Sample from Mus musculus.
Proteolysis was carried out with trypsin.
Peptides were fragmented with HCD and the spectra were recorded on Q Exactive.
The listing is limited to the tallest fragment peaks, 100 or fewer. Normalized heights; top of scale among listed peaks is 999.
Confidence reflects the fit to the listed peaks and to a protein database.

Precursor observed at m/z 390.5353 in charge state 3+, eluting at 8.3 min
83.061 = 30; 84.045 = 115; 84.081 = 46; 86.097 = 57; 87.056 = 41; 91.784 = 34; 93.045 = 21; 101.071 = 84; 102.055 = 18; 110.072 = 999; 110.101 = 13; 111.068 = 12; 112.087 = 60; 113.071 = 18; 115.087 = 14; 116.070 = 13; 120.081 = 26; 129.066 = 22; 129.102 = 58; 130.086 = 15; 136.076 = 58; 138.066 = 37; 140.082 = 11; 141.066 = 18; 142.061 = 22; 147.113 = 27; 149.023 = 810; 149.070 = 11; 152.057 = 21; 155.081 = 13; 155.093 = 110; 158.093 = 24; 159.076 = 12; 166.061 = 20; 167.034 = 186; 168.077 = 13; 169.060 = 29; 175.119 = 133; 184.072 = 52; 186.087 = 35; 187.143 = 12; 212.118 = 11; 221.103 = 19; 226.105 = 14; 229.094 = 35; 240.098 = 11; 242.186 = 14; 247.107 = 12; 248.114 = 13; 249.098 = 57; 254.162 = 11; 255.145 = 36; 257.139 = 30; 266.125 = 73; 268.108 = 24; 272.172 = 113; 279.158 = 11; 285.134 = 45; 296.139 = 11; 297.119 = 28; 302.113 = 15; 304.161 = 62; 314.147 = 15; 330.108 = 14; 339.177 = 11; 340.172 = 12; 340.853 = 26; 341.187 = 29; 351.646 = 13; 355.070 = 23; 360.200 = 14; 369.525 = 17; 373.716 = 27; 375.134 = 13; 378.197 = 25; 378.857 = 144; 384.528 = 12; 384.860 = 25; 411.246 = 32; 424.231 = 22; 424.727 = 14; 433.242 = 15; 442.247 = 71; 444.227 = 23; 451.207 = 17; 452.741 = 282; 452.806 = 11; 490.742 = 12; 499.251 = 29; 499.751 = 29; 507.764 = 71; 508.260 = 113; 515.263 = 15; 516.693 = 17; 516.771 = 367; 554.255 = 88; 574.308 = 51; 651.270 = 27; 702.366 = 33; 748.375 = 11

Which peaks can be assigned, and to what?
Imm-Q-NH3 = 84.045 | Imm-Q = 101.071 | Imm-H = 110.072 | Imm-R-NH3 = 112.087 | Imm-Y = 136.076 | y1-NH3 = 158.093 | y1 = 175.119 | internal QG = 186.087 | b4^2+ = 226.105 | b2-H2O = 248.114 | b2-NH3 = 249.098 | y2-H2O = 254.162 | y2-NH3 = 255.145 | b2 = 266.125 | y2 = 272.172 | internal QGQ = 314.147 | y5^2+ = 360.200 | p-H2O^3+ = 384.528 | p-NH3^3+ = 384.860 | y3-NH3 = 411.246 | y6^2+ = 424.231 | y7-NH3^2+ = 444.227 | b4 = 451.207 | y7^2+ = 452.741 | y8-NH3^2+ = 508.260 | y8^2+ = 516.771 | y4-NH3 = 574.308 | y5-NH3 = 702.366

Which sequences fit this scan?
  HQGQQYRPR	0.99

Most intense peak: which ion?
The m/z 110.072 peak is Imm-H, meaning the immonium ion of histidine.